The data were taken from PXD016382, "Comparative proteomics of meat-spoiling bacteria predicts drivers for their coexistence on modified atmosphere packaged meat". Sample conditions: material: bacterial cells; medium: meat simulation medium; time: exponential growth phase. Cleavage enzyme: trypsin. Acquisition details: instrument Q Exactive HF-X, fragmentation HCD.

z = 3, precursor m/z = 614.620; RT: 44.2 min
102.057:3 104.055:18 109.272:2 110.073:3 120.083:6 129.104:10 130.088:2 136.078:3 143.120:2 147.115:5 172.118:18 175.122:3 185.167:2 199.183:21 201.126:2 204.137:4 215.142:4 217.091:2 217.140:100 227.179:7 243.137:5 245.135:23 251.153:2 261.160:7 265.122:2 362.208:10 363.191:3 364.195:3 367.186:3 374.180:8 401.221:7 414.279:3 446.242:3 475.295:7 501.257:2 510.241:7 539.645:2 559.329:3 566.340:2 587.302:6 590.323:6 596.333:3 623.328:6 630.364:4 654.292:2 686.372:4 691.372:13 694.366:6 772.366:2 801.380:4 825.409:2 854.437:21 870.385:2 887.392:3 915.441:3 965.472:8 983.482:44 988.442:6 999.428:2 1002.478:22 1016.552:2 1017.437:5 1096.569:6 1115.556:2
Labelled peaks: 175.122 y1 +R, 510.241 y4 +TM(+15.99)S, 623.328 y5 +L, 694.366 y6 +A, 825.409 y7 +M, 654.292 b7, 1017.437 b10 +FSE, 446.242 y4-CH4SO, 559.329 y5-CH4SO, 630.364 y6-CH4SO, 870.385 b9-H2O, 999.428 b10-H2O, 102.057 imm E, 104.055 imm M, 110.073 imm H, 120.083 imm F
First choice: SAGHSVDFSEMALTM(+15.99)SR (confidence 0.90)
Elemental formula: C75H120N22O28S2 | Theoretical neutral mass: 1840.8084 Da | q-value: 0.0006 | Protein match: Global transcriptional regulator CodY (codY, A0A1D2KW56) | Organism: Brochothrix thermosphacta | Order taken from the database: S1-D7, F8-E10, T14-S16